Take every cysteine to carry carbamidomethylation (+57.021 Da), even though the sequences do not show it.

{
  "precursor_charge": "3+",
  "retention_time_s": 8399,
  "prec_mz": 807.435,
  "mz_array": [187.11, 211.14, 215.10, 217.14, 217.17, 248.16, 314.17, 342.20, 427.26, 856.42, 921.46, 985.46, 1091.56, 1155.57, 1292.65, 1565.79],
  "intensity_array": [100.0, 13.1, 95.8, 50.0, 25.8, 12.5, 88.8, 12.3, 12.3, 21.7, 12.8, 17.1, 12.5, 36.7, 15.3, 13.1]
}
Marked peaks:
- 248.16: y2
- 856.42: y8
- 985.46: y9
- 1155.57: y11
- 215.10: b2
- 314.17: b3
- 427.26: b4
- 921.46: y9-CH4SO
- 187.11: a2
- 211.14: internal PL
- 342.20: internal LLD
Matches:
1) DVVLLDVTPLSLGIETM(ox)GGVFTK | very likely, 90%
Mods: oxidation on M17; Calculated mass: 2419.2920 Da; Share of listed intensity explained: 78%; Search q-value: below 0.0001

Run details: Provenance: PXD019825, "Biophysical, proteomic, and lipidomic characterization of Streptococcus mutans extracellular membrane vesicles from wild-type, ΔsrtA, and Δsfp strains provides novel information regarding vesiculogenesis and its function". Source organism: Streptococcus mutans serotype C. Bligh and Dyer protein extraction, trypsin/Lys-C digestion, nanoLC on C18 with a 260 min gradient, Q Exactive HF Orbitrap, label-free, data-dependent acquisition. Sample details: material: cytoplasmic membrane; medium: Terleckyj defined medium; genotype: sfp deletion. The proteins underwent trypsin digestion. Analysis was carried out on Q Exactive HF.